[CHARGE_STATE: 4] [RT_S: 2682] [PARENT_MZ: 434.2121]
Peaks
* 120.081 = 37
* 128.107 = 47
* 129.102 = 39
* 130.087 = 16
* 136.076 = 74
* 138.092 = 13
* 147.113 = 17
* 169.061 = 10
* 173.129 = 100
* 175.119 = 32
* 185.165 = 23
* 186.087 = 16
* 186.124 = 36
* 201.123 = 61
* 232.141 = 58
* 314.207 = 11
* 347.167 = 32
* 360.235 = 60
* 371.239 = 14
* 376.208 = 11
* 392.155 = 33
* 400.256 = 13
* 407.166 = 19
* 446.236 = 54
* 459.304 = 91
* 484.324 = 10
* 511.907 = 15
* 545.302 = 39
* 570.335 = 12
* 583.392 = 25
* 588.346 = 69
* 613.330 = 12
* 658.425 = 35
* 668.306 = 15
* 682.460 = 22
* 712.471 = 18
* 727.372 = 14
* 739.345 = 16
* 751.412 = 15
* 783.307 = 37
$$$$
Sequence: VTPGHDFNDYEVGKR 0.90
Elemental formula: C76H112N22O25
Precursor error: +1.4 ppm
Matched intensity: 50%
Bond coverage: 6 of 14
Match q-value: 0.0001
Protein's organism: Helicobacter pylori
Precursor neutral mass: 1732.819 Da
Explained peaks:
120.08: imm F
136.08: imm Y
173.13: a2
175.12: y1
186.12: int GK
201.12: b2
360.24: y3
376.21: y6²⁺
407.17: int PGHD
459.30: y4
511.91: y13³⁺
570.34: y5-H2O
588.35: y5
751.41: y6

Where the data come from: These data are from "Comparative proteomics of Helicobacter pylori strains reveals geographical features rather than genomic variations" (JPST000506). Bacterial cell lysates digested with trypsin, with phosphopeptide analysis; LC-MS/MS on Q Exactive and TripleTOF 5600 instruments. Recorded for this sample: organism: Helicobacter pylori. Digest: trypsin.